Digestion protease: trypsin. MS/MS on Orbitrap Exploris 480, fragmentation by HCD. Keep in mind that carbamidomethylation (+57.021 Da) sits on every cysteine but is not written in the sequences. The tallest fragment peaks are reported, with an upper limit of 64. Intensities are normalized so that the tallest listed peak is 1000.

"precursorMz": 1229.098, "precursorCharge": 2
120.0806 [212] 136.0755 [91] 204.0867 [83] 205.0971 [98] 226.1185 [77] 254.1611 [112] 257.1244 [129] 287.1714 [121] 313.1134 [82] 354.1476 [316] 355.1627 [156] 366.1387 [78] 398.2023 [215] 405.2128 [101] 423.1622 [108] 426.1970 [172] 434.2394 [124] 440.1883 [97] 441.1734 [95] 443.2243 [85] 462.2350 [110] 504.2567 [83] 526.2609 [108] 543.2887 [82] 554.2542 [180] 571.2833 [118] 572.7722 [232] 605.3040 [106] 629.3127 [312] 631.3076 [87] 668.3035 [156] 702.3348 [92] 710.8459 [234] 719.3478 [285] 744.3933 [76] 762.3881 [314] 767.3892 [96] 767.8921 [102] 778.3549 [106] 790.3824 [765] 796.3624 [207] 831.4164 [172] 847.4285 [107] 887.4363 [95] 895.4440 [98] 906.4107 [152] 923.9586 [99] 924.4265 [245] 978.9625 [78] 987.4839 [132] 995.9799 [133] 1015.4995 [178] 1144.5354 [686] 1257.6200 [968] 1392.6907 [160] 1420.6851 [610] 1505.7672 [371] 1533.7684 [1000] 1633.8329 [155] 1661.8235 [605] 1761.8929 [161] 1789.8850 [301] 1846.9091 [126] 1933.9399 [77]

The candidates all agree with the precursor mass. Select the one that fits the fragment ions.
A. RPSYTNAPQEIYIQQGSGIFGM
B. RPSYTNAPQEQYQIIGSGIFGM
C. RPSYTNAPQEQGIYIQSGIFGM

Best fit: A
How many b and y ions match? 26 for A, 16 for B and 13 for C.

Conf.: 0.99
Matched peaks:
F immonium 120.0806
Y immonium 136.0755
internal FG 205.0971
internal PQ 226.1185
b_2 254.1611
internal QQ 257.1244
y_3 354.1476
internal PQE 355.1627
internal YIQ 405.2128
internal APQE 426.1970
b_4 504.2567
b_5 605.3040
b_11 2+ 629.3127
internal PQEIY 631.3076
y_7 668.3035
b_12-NH3 2+ 702.3348
b_12 2+ 710.8459
b_6 719.3478
internal PQEIYI 744.3933
a_7 762.3881
b_13 2+ 767.3892
b_13 2+ 13C 767.8921
y_8-H2O 778.3549
b_7 790.3824
y_8 796.3624
b_14 2+ 831.4164
b_8 887.4363
b_15 2+ 895.4440
y_9-H2O 906.4107
b_16 2+ 923.9586
y_9 924.4265
b_18 2+ 995.9799
b_9 1015.4995
b_10 1144.5354
b_11 1257.6200
a_12 1392.6907
b_12 1420.6851
a_13 1505.7672
b_13 1533.7684
a_14 1633.8329
b_14 1661.8235
a_15 1761.8929
b_15 1789.8850
b_16 1846.9091
b_17 1933.9399